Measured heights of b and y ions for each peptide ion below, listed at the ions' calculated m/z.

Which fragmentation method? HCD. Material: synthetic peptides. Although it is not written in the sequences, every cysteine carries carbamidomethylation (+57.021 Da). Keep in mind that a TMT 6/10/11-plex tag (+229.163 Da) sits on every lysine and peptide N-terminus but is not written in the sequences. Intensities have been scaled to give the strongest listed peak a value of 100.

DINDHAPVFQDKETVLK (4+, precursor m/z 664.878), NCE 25
376.276:3% (y1)
412.709:39% (b5++)
448.227:70% (b6++)
489.360:5% (y2)
496.754:2% (b7++)
546.288:5% (b8++)
588.022:26% (y11+++)
611.701:7% (y12+++)
613.665:1% (b12+++)
619.822:2% (b9++)
645.905:3% (y7++)
656.679:2% (b13+++)
657.387:3% (y13+++)
683.851:1% (b10++)
687.351:11% (b4)
689.476:2% (y4)
690.362:2% (b14+++)
709.935:5% (y8++)
723.384:3% (b15+++)
741.365:3% (b11++)
761.079:1% (b16+++)
783.469:12% (y9++)
818.518:1% (y5)
824.410:7% (b5)
833.003:4% (y10++)
881.529:100% (y11++)
895.447:14% (b6)
917.048:9% (y12++)

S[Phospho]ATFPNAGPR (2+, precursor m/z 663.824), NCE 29
175.119:30% (y1)
272.172:8% (y2)
329.193:16% (y3)
397.169:75% (b1)
400.230:14% (y4)
468.206:8% (b2)
611.326:100% (y6)
716.322:25% (b4)
758.394:41% (y7)
859.442:32% (y8)
927.417:12% (b6)
930.479:80% (y9)
998.455:12% (b7)

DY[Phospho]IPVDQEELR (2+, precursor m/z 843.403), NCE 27
175.119:26% (y1)
288.203:34% (y2)
345.197:17% (b1)
417.246:13% (y3)
546.288:6% (y4)
588.227:13% (b2)
674.347:100% (y5)
701.311:60% (b3)
789.374:28% (y6)
897.432:34% (b5)
985.495:49% (y8)
1012.459:75% (b6)
1098.579:6% (y9)
1140.518:6% (b7)
1269.560:7% (b8)
1341.609:7% (y10)
1398.603:10% (b9)
1511.687:10% (b10)

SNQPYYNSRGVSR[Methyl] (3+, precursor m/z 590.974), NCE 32
189.135:28% (y1)
276.167:6% (y2)
317.202:8% (b1)
338.198:7% (y6++)
395.220:3% (y7++)
431.245:12% (b2)
432.257:24% (y4)
476.752:5% (y8++)
558.283:7% (y9++)
559.304:100% (b3)
606.810:29% (y10++)
670.333:12% (b9++)
670.839:16% (y11++)
727.860:15% (y12++)
748.378:10% (b11++)
791.894:29% (b12++)
819.420:21% (b5)
982.483:5% (b6)

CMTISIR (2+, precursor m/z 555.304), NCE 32
175.119:100% (y1)
288.203:6% (y2)
375.235:4% (y3)
390.201:22% (b1)
488.319:5% (y4)
521.241:11% (b2)
589.367:7% (y5)
622.289:34% (b3)
720.407:17% (y6)
735.373:31% (b4)
822.405:50% (b5)
935.489:15% (b6)